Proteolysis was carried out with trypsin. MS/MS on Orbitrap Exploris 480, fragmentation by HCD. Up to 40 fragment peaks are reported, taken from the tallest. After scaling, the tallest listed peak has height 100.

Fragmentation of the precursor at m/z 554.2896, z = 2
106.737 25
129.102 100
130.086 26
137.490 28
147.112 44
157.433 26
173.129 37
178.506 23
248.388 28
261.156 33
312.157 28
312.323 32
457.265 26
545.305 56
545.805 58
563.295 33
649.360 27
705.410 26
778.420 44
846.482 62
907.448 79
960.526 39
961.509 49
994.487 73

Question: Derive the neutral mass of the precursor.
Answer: 1106.565 Da, obtained as 2 × (m/z − 1.00728).

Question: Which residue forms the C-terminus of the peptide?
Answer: Lysine, symbol K.

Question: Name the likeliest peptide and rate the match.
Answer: {"LSEEMSGKVK": "high"}

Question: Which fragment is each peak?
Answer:
| m/z | ion |
|---|---|
| 147.112 | y1 |
| 649.360 | y6 |
| 778.420 | y7 |
| 907.448 | y8 |
| 994.487 | y9 |
| 129.102 | y1-H2O |
| 130.086 | y1-NH3 |
| 312.157 | b3-H2O |
| 173.129 | a2 |

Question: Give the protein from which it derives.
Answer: Thioredoxin (trxA, A0A4P9C9U5), residues 43 to 52.

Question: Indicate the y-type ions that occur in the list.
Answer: y1, y6, y7, y8 and y9.

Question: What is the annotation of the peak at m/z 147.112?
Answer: The ion y1 gives the peak at m/z 147.112; it corresponds to the last residue (K), charge 1+.

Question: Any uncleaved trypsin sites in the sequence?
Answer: 1, on the C-terminal side of K8.